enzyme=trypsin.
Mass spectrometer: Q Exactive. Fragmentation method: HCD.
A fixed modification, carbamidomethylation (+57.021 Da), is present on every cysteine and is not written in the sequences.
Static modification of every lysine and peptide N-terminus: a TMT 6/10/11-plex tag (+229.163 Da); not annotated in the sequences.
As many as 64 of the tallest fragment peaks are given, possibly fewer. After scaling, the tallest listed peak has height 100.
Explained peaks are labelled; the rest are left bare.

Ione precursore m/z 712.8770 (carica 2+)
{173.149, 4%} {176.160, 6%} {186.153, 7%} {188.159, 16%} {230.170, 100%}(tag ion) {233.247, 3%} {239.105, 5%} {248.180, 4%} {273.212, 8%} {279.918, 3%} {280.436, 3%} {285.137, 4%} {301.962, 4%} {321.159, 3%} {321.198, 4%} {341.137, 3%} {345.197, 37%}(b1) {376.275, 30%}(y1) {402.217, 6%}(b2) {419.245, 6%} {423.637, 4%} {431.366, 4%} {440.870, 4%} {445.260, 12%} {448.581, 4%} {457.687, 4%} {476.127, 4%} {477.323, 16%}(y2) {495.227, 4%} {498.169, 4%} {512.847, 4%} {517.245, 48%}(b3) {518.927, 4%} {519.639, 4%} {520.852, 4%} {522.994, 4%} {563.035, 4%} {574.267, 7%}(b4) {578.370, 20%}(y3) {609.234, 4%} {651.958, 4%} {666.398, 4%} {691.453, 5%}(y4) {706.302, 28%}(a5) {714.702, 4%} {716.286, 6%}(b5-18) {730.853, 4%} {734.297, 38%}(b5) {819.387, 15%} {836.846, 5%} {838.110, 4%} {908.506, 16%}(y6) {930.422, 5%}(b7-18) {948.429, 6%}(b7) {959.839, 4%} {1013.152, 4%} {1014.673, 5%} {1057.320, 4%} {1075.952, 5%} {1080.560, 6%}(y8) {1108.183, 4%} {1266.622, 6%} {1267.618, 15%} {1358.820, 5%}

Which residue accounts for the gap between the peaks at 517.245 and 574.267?
The peaks are 57.022 apart, matching glycine (G) with residue mass 57.021.

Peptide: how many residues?
9 residues long.

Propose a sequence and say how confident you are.
DGDGCITTK, probability 99%

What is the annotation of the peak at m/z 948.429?
The peak at m/z 948.429 belongs to b7, i.e. the first 7 residues (DGDGCIT), charge 1+.

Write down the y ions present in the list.
y1, y2, y3, y4, y6 and y8.

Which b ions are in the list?
b1, b2, b3, b4, b5 and b7.

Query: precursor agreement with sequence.
The m/z should be 712.8764 in theory, so the error is +0.8 ppm.